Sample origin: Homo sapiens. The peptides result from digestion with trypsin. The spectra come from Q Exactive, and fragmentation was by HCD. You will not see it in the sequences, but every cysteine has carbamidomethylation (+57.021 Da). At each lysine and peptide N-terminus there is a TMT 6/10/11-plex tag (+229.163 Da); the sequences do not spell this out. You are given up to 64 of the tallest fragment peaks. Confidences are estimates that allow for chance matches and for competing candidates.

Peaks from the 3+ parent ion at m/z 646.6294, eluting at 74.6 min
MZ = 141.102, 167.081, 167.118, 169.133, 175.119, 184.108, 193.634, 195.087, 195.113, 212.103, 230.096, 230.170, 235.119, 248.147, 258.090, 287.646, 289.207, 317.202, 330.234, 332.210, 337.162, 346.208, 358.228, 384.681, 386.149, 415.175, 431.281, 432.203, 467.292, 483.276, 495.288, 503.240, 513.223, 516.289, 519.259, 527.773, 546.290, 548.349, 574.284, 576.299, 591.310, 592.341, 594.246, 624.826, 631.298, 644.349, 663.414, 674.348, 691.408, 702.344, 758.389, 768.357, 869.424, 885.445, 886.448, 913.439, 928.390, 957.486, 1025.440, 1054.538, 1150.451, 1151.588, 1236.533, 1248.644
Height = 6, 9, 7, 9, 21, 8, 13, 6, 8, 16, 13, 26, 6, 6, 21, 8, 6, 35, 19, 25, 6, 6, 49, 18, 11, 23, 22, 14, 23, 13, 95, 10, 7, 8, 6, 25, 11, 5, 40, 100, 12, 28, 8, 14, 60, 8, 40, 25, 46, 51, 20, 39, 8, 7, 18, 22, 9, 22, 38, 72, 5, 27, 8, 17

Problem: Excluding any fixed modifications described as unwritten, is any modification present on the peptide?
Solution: No modifications to list.

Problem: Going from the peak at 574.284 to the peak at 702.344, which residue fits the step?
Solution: The residue mass of glutamine (Q) is 128.059, which matches the gap of 128.060.

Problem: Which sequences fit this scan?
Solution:
  SPCQPNPCHGAAPCR - 0.98

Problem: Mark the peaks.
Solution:
- 175.12: y1
- 432.20: y3
- 503.24: y4
- 631.30: y6
- 768.36: y7
- 384.68: y7++
- 928.39: y8
- 1025.44: y9
- 513.22: y9++
- 1236.53: y11
- 317.20: b1
- 574.28: b3
- 702.34: b4
- 913.44: b6
- 415.18: y3-NH3
- 289.21: a1
- 546.29: a3
- 674.35: a4
- 885.45: a6
- 337.16: int(HGAA)
- 386.15: int(PCQ)
- 594.25: int(PCHGAA)
- 230.17: tag ion
Likely interfering peptide: QHPVPPPAQNQNQVR, charge 3, m/z 647.02; its peaks: b2 495.29, y4 516.29, b3 592.34, y5 644.35, b4 691.41, y6 758.39, y7 886.45, y8 957.49, y9 1054.54, y10 1151.59, y11 1248.64